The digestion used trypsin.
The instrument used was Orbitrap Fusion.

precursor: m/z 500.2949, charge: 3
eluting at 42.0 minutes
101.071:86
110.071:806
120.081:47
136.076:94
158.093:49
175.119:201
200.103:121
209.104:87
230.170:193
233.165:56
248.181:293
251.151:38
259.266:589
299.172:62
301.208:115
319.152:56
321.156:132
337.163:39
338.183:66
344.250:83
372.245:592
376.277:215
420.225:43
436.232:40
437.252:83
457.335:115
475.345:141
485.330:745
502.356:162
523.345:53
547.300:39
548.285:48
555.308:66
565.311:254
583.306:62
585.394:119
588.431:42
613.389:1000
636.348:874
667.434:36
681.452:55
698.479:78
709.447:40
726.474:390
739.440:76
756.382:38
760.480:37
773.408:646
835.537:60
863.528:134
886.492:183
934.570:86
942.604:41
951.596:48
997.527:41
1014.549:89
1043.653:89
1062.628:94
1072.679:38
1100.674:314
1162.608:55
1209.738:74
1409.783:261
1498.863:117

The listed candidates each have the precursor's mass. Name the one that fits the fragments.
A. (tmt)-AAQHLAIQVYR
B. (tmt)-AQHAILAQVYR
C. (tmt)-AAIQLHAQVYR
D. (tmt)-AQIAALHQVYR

C, (tmt)-AAIQLHAQVYR. b and y ion matches: 8 for A, 9 for B, 16 for C and 9 for D.

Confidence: 99%
Peak assignments: b4 = 613.39; y5 = 636.35; immonium H = 110.07; b3 = 485.33; y6 = 773.41; b2 = 372.25; b5 = 726.47; y4 = 565.31; y1 = 175.12; tag ion = 230.17; y7 = 886.49; b6 = 863.53; y2-NH3 = 321.16; internal AQ = 200.10; a4 = 585.39; precursor = 1498.86; b1 = 301.21; a3 = 457.34; immonium Y = 136.08; b8 = 1062.63; y8 = 1014.55; internal HA = 209.10; immonium Q = 101.07; b7 = 934.57; y3 = 437.25; a2 = 344.25; a5 = 698.48; y2 = 338.18; internal AQV = 299.17; a6 = 835.54; y1-NH3 = 158.09; y4-NH3 = 548.29; y3-NH3 = 420.23; y8-NH3 = 997.53; internal HAQV = 436.23; b5-NH3 = 709.45; y4-H2O = 547.30; internal HAQ = 337.16; internal LH = 251.15; y6-NH3 = 756.38